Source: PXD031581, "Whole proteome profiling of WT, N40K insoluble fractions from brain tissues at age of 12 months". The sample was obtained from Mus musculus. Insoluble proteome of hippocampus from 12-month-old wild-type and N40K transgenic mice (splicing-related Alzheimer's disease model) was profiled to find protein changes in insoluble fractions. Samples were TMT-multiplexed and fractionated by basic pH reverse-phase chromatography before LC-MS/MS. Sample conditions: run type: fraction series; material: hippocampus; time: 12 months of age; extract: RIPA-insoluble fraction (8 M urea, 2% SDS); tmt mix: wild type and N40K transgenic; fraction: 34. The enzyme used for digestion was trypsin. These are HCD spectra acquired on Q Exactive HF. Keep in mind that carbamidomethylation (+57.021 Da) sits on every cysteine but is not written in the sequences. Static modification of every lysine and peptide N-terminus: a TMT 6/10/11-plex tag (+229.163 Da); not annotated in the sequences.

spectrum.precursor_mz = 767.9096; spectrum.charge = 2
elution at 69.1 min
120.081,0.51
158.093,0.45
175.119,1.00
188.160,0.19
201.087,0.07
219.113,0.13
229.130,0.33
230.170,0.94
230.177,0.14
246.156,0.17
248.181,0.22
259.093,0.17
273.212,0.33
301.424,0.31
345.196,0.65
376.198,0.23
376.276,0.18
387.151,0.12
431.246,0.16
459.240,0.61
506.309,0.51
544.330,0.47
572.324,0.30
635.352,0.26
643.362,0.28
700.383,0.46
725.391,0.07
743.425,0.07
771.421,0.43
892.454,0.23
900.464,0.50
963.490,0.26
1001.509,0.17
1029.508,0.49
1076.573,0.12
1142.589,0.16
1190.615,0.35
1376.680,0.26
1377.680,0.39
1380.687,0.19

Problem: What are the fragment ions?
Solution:
- y1, 175.119
- y2, 246.156
- y4, 506.309
- y5, 635.352
- y8, 892.454
- y9, 963.490
- y10, 1076.573
- y11, 1190.615
- b1, 345.196
- b2, 459.240
- b3, 572.324
- b4, 643.362
- b5, 700.383
- b6, 771.421
- b7, 900.464
- b8, 1029.508
- b9, 1142.589
- y1-17, 158.093
- y2-17, 229.130
- y3-17, 376.198
- a2, 431.246
- a3, 544.330
- a6, 743.425
- a8, 1001.509
- internal AE, 201.087
- internal FA, 219.113
- internal EE, 259.093
- internal GAEE, 387.151
- imm. F, 120.081
- tag ion, 230.170

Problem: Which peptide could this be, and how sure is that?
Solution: N[Deamidated]NLAGAEELFAR 0.99

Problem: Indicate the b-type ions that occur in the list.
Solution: b1, b2, b3, b4, b5, b6, b7, b8 and b9.

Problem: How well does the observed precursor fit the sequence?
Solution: From the calculated m/z, 767.9068, an error of +3.7 ppm follows.